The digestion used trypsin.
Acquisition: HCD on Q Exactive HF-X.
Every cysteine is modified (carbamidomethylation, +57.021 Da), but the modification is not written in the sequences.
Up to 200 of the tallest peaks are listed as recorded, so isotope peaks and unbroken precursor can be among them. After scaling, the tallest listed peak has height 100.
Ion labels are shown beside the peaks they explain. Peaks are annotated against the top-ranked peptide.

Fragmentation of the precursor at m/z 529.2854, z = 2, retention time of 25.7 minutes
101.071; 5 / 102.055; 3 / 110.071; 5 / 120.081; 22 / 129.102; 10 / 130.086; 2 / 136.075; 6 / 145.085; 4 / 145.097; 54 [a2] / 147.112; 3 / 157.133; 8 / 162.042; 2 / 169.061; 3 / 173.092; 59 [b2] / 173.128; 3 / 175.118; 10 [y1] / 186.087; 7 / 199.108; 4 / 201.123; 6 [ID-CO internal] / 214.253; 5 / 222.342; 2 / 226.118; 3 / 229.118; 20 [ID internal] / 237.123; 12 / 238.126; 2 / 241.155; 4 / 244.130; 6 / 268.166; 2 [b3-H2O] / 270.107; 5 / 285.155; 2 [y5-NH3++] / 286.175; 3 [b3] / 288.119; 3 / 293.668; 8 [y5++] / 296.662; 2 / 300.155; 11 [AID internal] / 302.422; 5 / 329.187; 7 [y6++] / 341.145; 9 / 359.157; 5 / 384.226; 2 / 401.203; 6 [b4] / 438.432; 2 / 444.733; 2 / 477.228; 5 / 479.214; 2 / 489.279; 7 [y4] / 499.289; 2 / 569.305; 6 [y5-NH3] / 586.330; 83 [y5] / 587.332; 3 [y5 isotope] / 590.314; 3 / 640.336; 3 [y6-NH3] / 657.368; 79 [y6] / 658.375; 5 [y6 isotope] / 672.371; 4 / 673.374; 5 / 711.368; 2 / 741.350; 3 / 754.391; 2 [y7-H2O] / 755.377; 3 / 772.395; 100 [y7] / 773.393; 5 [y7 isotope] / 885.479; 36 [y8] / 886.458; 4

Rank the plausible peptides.
TAIDAPSNLR, near certain, 99%

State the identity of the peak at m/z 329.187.
The peak at m/z 329.187 belongs to y6++, i.e. the last 6 residues (APSNLR), charge 2+.

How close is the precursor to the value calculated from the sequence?
Calculated m/z: 529.2855; error: -0.1 ppm.